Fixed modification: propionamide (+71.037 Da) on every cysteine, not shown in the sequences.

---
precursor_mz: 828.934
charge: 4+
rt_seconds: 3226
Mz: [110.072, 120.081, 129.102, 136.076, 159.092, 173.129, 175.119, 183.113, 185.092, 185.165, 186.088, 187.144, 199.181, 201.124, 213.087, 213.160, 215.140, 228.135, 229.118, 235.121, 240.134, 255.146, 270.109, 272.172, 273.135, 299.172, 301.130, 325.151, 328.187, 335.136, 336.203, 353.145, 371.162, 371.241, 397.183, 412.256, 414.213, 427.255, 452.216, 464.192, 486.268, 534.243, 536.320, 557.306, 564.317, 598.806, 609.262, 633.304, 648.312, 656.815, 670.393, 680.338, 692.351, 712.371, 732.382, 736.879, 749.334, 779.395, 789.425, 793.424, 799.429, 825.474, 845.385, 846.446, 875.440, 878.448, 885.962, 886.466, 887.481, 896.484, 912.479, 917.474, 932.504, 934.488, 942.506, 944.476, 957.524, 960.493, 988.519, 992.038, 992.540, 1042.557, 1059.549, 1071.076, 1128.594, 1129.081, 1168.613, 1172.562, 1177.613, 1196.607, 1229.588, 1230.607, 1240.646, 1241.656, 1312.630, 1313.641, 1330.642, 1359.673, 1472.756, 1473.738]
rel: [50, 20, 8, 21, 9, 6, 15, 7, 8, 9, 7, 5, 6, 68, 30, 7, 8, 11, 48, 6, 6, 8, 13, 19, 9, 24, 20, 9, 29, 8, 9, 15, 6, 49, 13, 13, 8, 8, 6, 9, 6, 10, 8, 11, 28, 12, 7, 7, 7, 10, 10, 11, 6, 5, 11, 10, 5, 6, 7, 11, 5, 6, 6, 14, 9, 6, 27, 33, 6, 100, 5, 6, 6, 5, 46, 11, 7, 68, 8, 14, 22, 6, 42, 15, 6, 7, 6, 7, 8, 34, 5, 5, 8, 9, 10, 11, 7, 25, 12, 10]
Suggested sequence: DLVVHPGAGNPDGTVLNALLYHYPEIADVPR [almost certain, 99%]
Chemical formula: C150H230N40O45
Theoretical neutral mass: 3311.6939 Da
Bond coverage: 26 of 30
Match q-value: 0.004
Peak labels:
m/z 110.072: imm H
m/z 136.076: imm Y
m/z 175.119: y1
m/z 185.092: int PD-CO
m/z 185.165: int LV-CO
m/z 186.088: int NA
m/z 201.124: a2
m/z 213.087: int PD
m/z 213.160: int LV
m/z 228.135: int LN
m/z 229.118: b2
m/z 235.121: y4-NH3 2+
m/z 255.146: y2-NH3
m/z 270.109: int PDG
m/z 272.172: y2
m/z 273.135: int YH-CO
m/z 299.172: int LNA
m/z 301.130: int YH
m/z 328.187: b3
m/z 336.203: int VVH
m/z 371.241: y3
m/z 397.183: int PGAGN
m/z 412.256: int LNAL
m/z 414.213: int LYH
m/z 427.255: b4
m/z 464.192: int YHY
m/z 486.268: y4
m/z 536.320: a5
m/z 557.306: y5
m/z 564.317: b5
m/z 598.806: y10 2+
m/z 656.815: b14-H2O 2+
m/z 670.393: y6
m/z 680.338: y11 2+
m/z 736.879: y12 2+
m/z 789.425: b8
m/z 793.424: y13 2+
m/z 799.429: y7
m/z 846.446: b9
m/z 885.962: y15 2+
m/z 886.466: y15 2+ M+1
m/z 896.484: y8
m/z 942.506: y16 2+
m/z 960.493: b10
m/z 992.038: y17 2+
m/z 992.540: y17 2+ M+1
m/z 1042.557: y18 2+
m/z 1059.549: y9
m/z 1071.076: y19 2+
m/z 1128.594: y20 2+
m/z 1172.562: b12
m/z 1196.607: y10
m/z 1229.588: b13
m/z 1312.630: b14-H2O
m/z 1313.641: b25-NH3 2+
m/z 1330.642: b14
m/z 1359.673: y11
m/z 1472.756: y12

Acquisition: The proteins had been digested by trypsin. Instrument = Q Exactive.